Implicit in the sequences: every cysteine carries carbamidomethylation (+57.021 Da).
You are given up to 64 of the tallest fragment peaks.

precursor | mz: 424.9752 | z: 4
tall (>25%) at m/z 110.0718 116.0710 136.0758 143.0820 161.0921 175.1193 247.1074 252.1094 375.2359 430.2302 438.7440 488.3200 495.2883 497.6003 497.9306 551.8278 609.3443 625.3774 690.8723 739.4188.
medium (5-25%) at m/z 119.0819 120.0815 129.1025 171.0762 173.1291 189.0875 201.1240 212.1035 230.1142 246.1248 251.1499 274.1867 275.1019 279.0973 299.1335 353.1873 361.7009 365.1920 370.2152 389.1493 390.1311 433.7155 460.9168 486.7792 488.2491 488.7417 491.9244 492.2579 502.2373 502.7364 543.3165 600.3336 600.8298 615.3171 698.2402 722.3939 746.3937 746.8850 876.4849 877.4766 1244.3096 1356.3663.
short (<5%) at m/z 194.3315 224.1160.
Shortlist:
1. STQYDLLHNHLTVR (99%)
Mods: none
Calculated monoisotopic mass: 1695.8693 Da
Share of listed intensity explained: 68%
Bond coverage: 12 of 13
Neutral mass: 1695.872 Da
Order not fixed by the main ion series: S1-T2
Peak annotations: 110.0718 is Imm-H | 136.0758 is Imm-Y | 161.0921 is a(2) | 171.0762 is b(2)-18 | 173.1291 is int(TV-28) | 175.1193 is y(1) | 189.0875 is b(2) | 201.1240 is int(TV) | 212.1035 is int(TQ-18) | 224.1160 is int(HN-28) | 230.1142 is int(TQ) | 251.1499 is int(LH) | 252.1094 is int(HN) | 274.1867 is y(2) | 279.0973 is int(YD) | 299.1335 is b(3)-18 | 361.7009 is y(6)-17^2+ | 365.1920 is int(LHN) | 370.2152 is y(6)^2+ | 375.2359 is y(3) | 430.2302 is y(7)-17^2+ | 438.7440 is y(7)^2+ | 460.9168 is y(11)^3+ | 486.7792 is y(8)-17^2+ | 488.3200 is y(4) | 495.2883 is y(8)^2+ | 543.3165 is y(9)-17^2+ | 551.8278 is y(9)^2+ | 600.3336 is y(10)-18^2+ | 600.8298 is y(10)-17^2+ | 609.3443 is y(10)^2+ | 625.3774 is y(5) | 690.8723 is y(11)^2+ | 722.3939 is y(6)-17 | 739.4188 is y(6) | 746.3937 is y(12)-17^2+ | 876.4849 is y(7)

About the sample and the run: Sample from Homo sapiens. Frag. method: HCD.